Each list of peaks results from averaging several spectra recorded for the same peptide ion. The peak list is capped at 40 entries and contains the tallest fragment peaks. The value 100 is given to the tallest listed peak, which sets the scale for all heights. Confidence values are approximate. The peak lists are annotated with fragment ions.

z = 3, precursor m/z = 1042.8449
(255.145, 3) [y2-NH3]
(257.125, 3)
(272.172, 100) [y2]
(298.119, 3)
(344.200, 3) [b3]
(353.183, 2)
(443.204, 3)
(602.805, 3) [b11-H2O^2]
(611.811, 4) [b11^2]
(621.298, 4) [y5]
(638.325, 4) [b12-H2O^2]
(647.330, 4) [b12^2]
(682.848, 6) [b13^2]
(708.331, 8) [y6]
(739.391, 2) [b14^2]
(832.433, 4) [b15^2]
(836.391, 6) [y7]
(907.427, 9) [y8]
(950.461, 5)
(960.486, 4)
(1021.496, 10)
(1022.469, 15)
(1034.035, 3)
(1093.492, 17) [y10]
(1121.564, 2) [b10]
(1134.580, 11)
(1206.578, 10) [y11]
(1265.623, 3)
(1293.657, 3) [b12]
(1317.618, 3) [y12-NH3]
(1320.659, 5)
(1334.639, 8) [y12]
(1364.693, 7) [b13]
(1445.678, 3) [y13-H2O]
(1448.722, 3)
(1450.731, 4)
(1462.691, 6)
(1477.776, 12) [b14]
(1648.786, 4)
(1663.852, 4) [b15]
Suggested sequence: IVMPPKPDENTAALWQ[+0.9840]QLADAQSSFDPR
P(correct): 90%
Not ruled out: IVMPPKPDENTAALWQQ[+0.9840]LADAQSSFDPR, probability 5%
Mods: deamidation on Q16
Intensity explained: 73%
Backbone bonds with an ion: 15 of 27
Protein match: Curved DNA-binding protein (cbpA, P36659)
Residues: 273-300
Residues whose order the peaks leave open: I1-M3, P4-N10, A19-D20, S24-D26, P27-R28

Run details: Origin (species): Escherichia coli. The fragmentation method was HCD.